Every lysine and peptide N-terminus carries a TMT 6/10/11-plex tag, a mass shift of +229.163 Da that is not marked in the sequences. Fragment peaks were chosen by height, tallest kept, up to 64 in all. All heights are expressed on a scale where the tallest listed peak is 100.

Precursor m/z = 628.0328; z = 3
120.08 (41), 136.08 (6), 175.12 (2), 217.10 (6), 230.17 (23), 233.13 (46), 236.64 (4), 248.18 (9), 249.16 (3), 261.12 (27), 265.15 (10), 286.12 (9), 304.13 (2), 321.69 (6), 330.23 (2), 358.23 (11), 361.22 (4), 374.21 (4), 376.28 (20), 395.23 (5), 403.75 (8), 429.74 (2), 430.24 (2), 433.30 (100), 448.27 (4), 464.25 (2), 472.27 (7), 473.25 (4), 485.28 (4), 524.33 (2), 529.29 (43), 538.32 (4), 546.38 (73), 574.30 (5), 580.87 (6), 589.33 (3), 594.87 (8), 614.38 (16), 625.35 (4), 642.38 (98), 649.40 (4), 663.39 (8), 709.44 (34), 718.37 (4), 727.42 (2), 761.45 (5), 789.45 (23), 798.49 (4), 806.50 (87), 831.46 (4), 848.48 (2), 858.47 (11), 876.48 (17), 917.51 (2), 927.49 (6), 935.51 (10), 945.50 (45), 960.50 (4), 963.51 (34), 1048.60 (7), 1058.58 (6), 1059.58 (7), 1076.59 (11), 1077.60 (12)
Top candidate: QNGLFSSLPYLGK (confidence 0.99)
Calculated monoisotopic mass: 1881.0766 Da; Share of listed intensity explained: 86%; Bond coverage: 12 of 12; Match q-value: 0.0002; Protein's organism: Drosophila melanogaster; Measured neutral mass: 1881.077 Da; Residues whose order the peaks leave open: none
Labelled peaks: 120.08 -> immonium F; 136.08 -> immonium Y; 230.17 -> tag ion; 233.13 -> internal-PY-CO; 261.12 -> internal-PY; 330.23 -> a1; 358.23 -> b1; 374.21 -> internal-LPY; 376.28 -> y1; 403.75 -> y5^2+; 433.30 -> y2; 472.27 -> b2; 529.29 -> b3; 538.32 -> y8-H2O^2+; 546.38 -> y3; 614.38 -> a4; 625.35 -> b4-NH3; 642.38 -> b4; 709.44 -> y4; 761.45 -> a5; 789.45 -> b5; 806.50 -> y5; 848.48 -> a6; 858.47 -> b6-H2O; 876.48 -> b6; 935.51 -> a7; 945.50 -> b7-H2O; 963.51 -> b7; 1048.60 -> a8; 1058.58 -> b8-H2O; 1059.58 -> b8-H2O M+1; 1076.59 -> b8; 1077.60 -> b8 M+1

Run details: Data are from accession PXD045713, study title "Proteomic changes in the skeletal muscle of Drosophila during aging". The biological material was derived from Drosophila melanogaster. Experimental condition: run type: fraction series; strain: w1118; material: thorax (skeletal muscle), male; mixed conditions: age 1 week and 8 weeks; fraction: 14. The peptides come from proteins digested with trypsin. These are HCD spectra acquired on Orbitrap Fusion.